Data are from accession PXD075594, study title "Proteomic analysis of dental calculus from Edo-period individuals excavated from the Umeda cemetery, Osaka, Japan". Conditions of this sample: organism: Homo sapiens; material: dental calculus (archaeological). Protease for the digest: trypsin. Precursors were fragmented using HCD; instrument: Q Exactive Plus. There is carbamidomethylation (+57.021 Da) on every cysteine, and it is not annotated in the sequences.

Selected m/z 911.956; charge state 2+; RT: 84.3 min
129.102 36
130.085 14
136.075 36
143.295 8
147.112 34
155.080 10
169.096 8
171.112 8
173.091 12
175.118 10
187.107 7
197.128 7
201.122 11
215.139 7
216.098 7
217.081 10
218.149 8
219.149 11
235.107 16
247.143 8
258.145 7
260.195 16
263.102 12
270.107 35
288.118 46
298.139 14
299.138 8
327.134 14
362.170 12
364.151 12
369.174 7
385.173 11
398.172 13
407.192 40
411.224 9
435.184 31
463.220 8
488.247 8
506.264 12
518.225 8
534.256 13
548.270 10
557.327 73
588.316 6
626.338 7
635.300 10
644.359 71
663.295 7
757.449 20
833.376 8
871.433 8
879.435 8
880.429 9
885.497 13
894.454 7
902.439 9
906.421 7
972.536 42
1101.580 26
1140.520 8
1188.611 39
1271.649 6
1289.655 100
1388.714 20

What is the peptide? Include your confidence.
1. ATDFVTSESQISPAEIK | confident, 99%

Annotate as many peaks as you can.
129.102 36 y1-H2O
130.085 14 y1-NH3
136.075 36 ?
143.295 8 ?
147.112 34 y1
155.080 10 b2-H2O
169.096 8 int PA
171.112 8 ?
173.091 12 b2
175.118 10 ?
187.107 7 ?
197.128 7 ?
201.122 11 int VT
215.139 7 ?
216.098 7 int SQ
217.081 10 int TD
218.149 8 ?
219.149 11 int FV-CO
235.107 16 int DF-CO
247.143 8 int FV
258.145 7 ?
260.195 16 y2
263.102 12 int DF
270.107 35 b3-H2O
288.118 46 b3
298.139 14 int PAE
299.138 8 ?
327.134 14 ?
362.170 12 int DFV
364.151 12 int TDF
369.174 7 ?
385.173 11 int SPAE
398.172 13 ?
407.192 40 a4
411.224 9 int PAEI
435.184 31 b4
463.220 8 int TDFV
488.247 8 ?
506.264 12 ?
518.225 8 ?
534.256 13 b5
548.270 10 ?
557.327 73 y5
588.316 6 ?
626.338 7 ?
635.300 10 b6
644.359 71 y6
663.295 7 ?
757.449 20 y7
833.376 8 b8-H2O
871.433 8 ?
879.435 8 ?
880.429 9 ?
885.497 13 y8
894.454 7 ?
902.439 9 ?
906.421 7 ?
972.536 42 y9
1101.580 26 y10
1140.520 8 ?
1188.611 39 y11
1271.649 6 y12-H2O
1289.655 100 y12
1388.714 20 y13

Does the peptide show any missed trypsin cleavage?
No missed cleavages.